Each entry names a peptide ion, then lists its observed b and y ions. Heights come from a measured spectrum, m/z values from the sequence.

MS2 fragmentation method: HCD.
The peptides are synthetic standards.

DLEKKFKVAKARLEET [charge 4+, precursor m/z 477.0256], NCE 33
120.066: 100 <y1>
229.118: 18 <b2>
358.161: 6 <b3>
381.213: 3 <b6^2+>
382.228: 3 <y10^3+>
431.250: 4 <y11^3+>
445.261: 9 <b7^2+>
459.256: 6 <y8^2+>
472.289: 8 <b12^3+>
494.795: 6 <b8^2+>
508.790: 5 <y9^2+>
516.647: 7 <y13^3+>
530.313: 9 <b9^2+>
552.998: 45 <b14^3+>
559.661: 8 <y14^3+>
572.838: 5 <y10^2+>
594.361: 3 <b10^2+>
596.012: 87 <b15^3+>
597.356: 10 <y15^3+>
646.372: 4 <y11^2+>
710.420: 4 <y12^2+>
718.373: 7 <y6>
774.467: 4 <y13^2+>
828.993: 4 <b14^2+>

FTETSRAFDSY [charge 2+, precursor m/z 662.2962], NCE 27
182.081: 62 <y1>
249.123: 64 <b2>
269.113: 59 <y2>
378.166: 6 <b3>
384.140: 9 <y3>
397.196: 2 <b7^2+>
479.214: 4 <b4>
528.243: 9 <b9^2+>
531.209: 3 <y4>
538.238: 2 <y9^2+>
571.759: 8 <b10^2+>
588.762: 5 <y10^2+>
602.246: 2 <y5>
722.347: 10 <b6>
758.347: 8 <y6>
793.384: 12 <b7>
845.379: 28 <y7>
940.452: 23 <b8>
946.427: 60 <y8>
1055.479: 40 <b9>
1075.469: 100 <y9>
1142.511: 20 <b10>
1176.517: 33 <y10>

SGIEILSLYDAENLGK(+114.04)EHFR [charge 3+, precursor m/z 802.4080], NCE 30
145.061: 4 <b2>
175.119: 13 <y1>
258.145: 30 <b3>
322.187: 12 <y2>
387.187: 57 <b4>
444.228: 3 <y6^2+>
459.246: 14 <y3>
500.271: 22 <b5>
588.289: 15 <y4>
613.356: 5 <b6>
657.831: 16 <y10^2+>
715.345: 20 <y11^2+>
796.876: 49 <y12^2+>
813.472: 3 <b8>
830.427: 10 <y5>
853.418: 27 <y13^2+>
887.448: 40 <y6>
896.934: 95 <y14^2+>
953.476: 100 <y15^2+>
1000.532: 13 <y7>
1010.018: 34 <y16^2+>
1074.540: 34 <y17^2+>
1114.575: 19 <y8>
1243.618: 11 <y9>
1314.655: 10 <y10>
1429.682: 13 <y11>
1592.745: 7 <y12>